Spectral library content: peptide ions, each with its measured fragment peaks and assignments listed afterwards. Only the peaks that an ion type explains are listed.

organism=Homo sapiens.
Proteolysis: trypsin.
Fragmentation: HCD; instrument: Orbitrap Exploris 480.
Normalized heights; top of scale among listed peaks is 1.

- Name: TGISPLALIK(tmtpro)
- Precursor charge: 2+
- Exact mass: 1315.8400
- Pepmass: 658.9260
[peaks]
- 143.118, Intensität 0.025 int. GI-CO
- 157.097, Intensität 0.079 int. SP-CO
- 157.133, Intensität 0.036 int. LA-CO
- 159.076, Intensität 0.069 b2
- 171.113, Intensität 0.022 int. GI
- 183.149, Intensität 0.296 int. PL-CO
- 185.092, Intensität 0.081 int. SP
- 185.128, Intensität 0.034 int. LA
- 201.123, Intensität 0.109 int. IS
- 211.144, Intensität 0.205 int. PL
- 258.144, Intensität 0.073 int. GIS
- 272.160, Intensität 0.115 b3
- 280.165, Intensität 0.058 int. ISP-H2O
- 282.181, Intensität 0.414 int. PLA
- 298.176, Intensität 0.133 int. ISP
- 305.214, Intensität 0.100 whole tag
- 341.182, Intensität 0.070 b4-H2O
- 359.192, Intensität 0.098 b4
- 369.213, Intensität 0.184 int. SPLA
- 395.264, Intensität 0.173 int. PLAL
- 438.234, Intensität 0.047 b5-H2O
- 451.319, Intensität 1.000 y1
- 479.834, Intensität 0.054 y6^2
- 508.348, Intensität 0.041 int. PLALI
- 551.316, Intensität 0.025 b6-H2O
- 564.403, Intensität 0.859 y2
- 622.354, Intensität 0.064 b7-H2O
- 640.364, Intensität 0.024 b7
- 677.487, Intensität 0.590 y3
- 748.523, Intensität 0.632 y4
- 861.608, Intensität 0.105 y5
- 958.661, Intensität 0.218 y6
- 1045.692, Intensität 0.062 y7
Assignment confidence: 99%